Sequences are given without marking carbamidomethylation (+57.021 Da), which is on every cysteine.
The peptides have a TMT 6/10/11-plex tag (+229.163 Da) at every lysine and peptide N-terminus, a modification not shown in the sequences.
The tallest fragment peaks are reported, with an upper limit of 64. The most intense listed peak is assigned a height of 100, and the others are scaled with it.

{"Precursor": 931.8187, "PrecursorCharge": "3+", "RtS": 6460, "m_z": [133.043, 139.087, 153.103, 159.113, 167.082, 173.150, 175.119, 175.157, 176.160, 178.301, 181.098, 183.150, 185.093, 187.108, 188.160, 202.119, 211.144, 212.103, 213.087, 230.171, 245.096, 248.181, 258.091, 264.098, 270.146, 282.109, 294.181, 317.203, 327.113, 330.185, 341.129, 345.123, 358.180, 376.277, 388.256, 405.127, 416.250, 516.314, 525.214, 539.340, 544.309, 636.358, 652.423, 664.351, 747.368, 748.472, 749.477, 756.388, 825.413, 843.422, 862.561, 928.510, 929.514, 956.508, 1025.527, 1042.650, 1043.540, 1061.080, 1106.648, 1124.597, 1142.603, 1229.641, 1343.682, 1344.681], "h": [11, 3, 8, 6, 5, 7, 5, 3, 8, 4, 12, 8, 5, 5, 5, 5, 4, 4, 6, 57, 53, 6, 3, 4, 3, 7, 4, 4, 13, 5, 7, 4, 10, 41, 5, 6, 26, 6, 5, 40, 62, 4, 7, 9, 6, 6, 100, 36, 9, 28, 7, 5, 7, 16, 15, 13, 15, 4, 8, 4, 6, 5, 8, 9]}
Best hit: WQPDSISVSNPSCPM(+15.99)IPLYK
Estimated confidence: 99%
Chemical formula: C120[13C]8H199N27[15N]2O36S2 | Mass error: +2.1 ppm | Matched intensity: 83% | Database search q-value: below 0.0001 | Taxon: Mus musculus | Order taken from the database: P3-D4, P11-C13, P14-M15
Ion assignments:
Imm-C(cam): 133.043
internal-SV-CO: 159.113
internal-PS-H2O: 167.082
internal-IP-CO: 183.150
internal-PS: 185.093
internal-SV: 187.108
internal-IP: 211.144
internal-NP: 212.103
internal-PD: 213.087
intact tag: 230.171
internal-PM(+15.99): 245.096
internal-CP: 258.091
internal-PSC-H2O: 327.113
internal-PSC: 345.123
internal-PM(+15.99)I: 358.180
y1: 376.277
a1: 388.256
internal-CPM(+15.99): 405.127
b1: 416.250
a2: 516.314
y2: 539.340
b2: 544.309
y3: 652.423
y4: 749.477
b4: 756.388
b5-H2O: 825.413
b5: 843.422
y5: 862.561
a6: 928.510
b6: 956.508
b7-H2O: 1025.527
y7-CH4SO: 1042.650
b7: 1043.540
y7: 1106.648
b8-H2O: 1124.597
b8: 1142.603
b9: 1229.641
b10: 1343.682
b10 isotope: 1344.681

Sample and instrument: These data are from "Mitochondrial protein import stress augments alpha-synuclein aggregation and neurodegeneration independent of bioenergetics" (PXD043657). Sample organism: Mus musculus. The sample: material: spinal cord, Triton X-100 insoluble fraction; extract: 0.5% Triton X-100 insoluble fraction. Digested with trypsin. The data come from Orbitrap Fusion Lumos.